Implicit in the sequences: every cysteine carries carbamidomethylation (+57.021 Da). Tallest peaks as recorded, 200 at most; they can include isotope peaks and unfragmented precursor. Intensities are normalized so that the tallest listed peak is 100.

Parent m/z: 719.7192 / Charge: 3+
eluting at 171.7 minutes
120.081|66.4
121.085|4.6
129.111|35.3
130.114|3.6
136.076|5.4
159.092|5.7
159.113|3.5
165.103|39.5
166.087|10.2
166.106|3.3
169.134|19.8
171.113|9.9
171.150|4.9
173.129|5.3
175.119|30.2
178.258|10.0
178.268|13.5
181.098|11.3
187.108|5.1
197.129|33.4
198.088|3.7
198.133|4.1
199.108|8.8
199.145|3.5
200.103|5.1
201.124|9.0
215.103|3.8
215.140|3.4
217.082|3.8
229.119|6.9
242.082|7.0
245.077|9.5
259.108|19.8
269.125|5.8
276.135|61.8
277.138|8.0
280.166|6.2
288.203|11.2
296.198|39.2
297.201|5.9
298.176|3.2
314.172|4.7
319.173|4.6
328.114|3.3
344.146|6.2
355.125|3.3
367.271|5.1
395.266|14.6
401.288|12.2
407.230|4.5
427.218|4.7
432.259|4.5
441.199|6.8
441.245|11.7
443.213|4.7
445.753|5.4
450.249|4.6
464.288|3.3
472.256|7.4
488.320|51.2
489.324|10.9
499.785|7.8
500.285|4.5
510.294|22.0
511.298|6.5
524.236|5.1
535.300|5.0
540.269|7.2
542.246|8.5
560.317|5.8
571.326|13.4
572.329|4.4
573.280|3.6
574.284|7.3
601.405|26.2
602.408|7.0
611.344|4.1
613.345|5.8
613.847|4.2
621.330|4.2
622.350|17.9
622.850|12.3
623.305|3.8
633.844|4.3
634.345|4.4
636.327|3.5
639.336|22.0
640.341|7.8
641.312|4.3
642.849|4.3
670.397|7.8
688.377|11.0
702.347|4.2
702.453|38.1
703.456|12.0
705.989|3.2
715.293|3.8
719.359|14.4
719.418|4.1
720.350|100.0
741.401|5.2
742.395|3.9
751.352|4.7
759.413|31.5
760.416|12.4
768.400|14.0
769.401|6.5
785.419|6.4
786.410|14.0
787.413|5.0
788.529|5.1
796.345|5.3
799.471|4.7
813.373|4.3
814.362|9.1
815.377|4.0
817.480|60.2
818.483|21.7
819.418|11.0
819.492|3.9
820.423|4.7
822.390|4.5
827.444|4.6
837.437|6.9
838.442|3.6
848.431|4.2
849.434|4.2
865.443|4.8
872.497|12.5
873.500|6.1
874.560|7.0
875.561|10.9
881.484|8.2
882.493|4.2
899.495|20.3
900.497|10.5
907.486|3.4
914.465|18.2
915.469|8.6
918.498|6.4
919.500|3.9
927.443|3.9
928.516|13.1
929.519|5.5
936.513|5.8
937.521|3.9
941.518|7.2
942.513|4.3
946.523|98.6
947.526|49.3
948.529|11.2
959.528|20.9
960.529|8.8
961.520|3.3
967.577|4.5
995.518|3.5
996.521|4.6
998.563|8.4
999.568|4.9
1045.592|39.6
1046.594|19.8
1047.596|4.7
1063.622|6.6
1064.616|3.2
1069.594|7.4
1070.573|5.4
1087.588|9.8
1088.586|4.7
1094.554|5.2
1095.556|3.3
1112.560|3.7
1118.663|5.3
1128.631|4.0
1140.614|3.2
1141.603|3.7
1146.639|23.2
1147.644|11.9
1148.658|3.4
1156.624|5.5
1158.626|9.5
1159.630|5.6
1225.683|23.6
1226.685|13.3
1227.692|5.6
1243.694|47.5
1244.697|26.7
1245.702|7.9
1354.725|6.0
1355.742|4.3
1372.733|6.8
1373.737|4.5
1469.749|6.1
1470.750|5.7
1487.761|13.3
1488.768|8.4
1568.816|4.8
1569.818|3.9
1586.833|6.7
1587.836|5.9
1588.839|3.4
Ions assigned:
- y1, 175.119
- y2, 288.203
- y3, 401.288
- y4, 488.320
- y5, 601.405
- y6, 702.453
- y7, 817.480
- y8, 946.523
- y9, 1045.592
- y10, 1146.639
- y11, 1243.694
- y11²⁺, 622.350
- y12, 1372.733
- y13, 1487.761
- y14, 1586.833
- y17²⁺, 941.518
- b2, 276.135
- b4, 472.256
- b5, 571.326
- b6, 670.397
- b7, 785.419
- b8, 914.465
- b10, 1112.560
- y7-H2O, 799.471
- y8-H2O, 928.516
- y10-H2O, 1128.631
- y11-H2O, 1225.683
- y11-H2O²⁺, 613.345
- y12-H2O, 1354.725
- y13-H2O, 1469.749
- y14-H2O, 1568.816
- b2-NH3, 259.108
- b7-NH3, 768.400
- b10-H2O, 1094.554
- int. PV-CO, 169.134
- int. PT-CO, 171.113
- int. VV-CO, 171.150
- int. TV-CO, 173.129
- int. PT-H2O, 181.098
- int. VD-CO, 187.108
- int. PV, 197.129
- int. PT, 199.108
- int. VV, 199.145
- int. TV, 201.124
- int. VD, 215.103
- int. TI, 215.140
- int. DT, 217.082
- int. VE, 229.119
- int. DE, 245.077
- int. PTV-H2O, 280.166
- int. PVV, 296.198
- int. PTV, 298.176
- int. VVD, 314.172
- int. VDE, 344.146
- int. PVVV, 395.266
- int. EPTV, 427.218
- int. VDEP, 441.199
- int. VVDE, 443.213
- int. PVVVD, 510.294
- int. PTVED, 542.246
- int. PVVVDE, 639.336
- F immonium, 120.081
- F immonium 13C, 121.085
- int. PV 13C, 198.133
- b2 13C, 277.138
- int. PVV 13C, 297.201
- y4 13C, 489.324
- int. PVVVD 13C, 511.298
- b5 13C, 572.329
- y5 13C, 602.408
- y11-H2O²⁺ 13C, 613.847
- y11²⁺ 13C, 622.850
- int. PVVVDE 13C, 640.341
- y6 13C, 703.456
- b7-NH3 13C, 769.401
- y7 13C, 818.483
- y7 13C2, 819.492
- b8 13C, 915.469
- y8-H2O 13C, 929.519
- y8 13C, 947.526
- y8 13C2, 948.529
- y9 13C, 1046.594
- y9 13C2, 1047.596
- b10-H2O 13C, 1095.556
- y10 13C, 1147.644
- y11-H2O 13C, 1226.685
- y11-H2O 13C2, 1227.692
- y11 13C, 1244.697
- y11 13C2, 1245.702
- y12 13C, 1373.737
- y13-H2O 13C, 1470.750
- y13 13C, 1488.768
- y14-H2O 13C, 1569.818
- y14 13C, 1587.836
- y14 13C2, 1588.839
Ranked matches:
1. FQPVVVDEPTVEDTISILR | 99%
PTMs: none | Chemical formula: C97H157N23O32 | Share of listed intensity explained: 63% | Bonds covered: 16 of 18 | Protein match: Chaperone protein ClpB (clpB, Q2K3T4) | Protein positions: 334-352 | Observed mass: 2156.136 Da

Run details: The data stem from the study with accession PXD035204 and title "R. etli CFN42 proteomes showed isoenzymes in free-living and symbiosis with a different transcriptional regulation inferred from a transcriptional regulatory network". organism=Rhizobium etli CFN 42. Comparative proteomics of Rhizobium etli CFN42 grown free-living for 6 h in ammonium-succinate minimal medium versus bacteroids isolated from Phaseolus vulgaris nodules at 18 days post-inoculation. Protein profiles were used to identify condition-specific isoenzymes and to infer transcriptional regulatory networks for each state. Digestion was done with trypsin. These are HCD spectra acquired on LTQ.